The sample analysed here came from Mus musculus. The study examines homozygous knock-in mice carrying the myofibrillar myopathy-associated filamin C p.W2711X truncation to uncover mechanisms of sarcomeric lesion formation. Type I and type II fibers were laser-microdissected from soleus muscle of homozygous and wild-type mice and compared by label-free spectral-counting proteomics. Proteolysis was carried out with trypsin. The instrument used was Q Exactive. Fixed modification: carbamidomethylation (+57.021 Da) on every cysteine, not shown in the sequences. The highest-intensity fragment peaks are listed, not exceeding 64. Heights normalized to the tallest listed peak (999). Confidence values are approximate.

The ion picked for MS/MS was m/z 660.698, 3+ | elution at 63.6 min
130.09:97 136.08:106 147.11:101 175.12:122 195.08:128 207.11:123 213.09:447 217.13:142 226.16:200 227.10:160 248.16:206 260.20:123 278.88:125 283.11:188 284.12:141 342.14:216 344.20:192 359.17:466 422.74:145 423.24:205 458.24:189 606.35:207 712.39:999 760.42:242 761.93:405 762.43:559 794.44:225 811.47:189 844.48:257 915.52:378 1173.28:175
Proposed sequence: NPFVVPDAPKAPEVTAVTK - 0.90
Modifications: none | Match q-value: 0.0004 | Protein: Titin (Ttn, A2ASS6) | Position in protein: 24521-24539 | Order not shown by the fragments: N1-F3, P6-D7, A8-K10, P12-V17
Identified fragments: y14^2+ (712.39); y15^2+ isotope (762.43); b3 (359.17); internal-PD (213.09); y15^2+ (761.93); y9 (915.52); y8 (844.48); b3-NH3 (342.14); y12^2+ (606.35); y2 (248.16); internal-PK (226.16); internal-PFV (344.20); b4 (458.24); y16^2+ (811.47); internal-PE (227.10); y8^2+ (422.74); internal-PDA (284.12); b2-NH3 (195.08); y1 (147.11); y1-NH3 (130.09)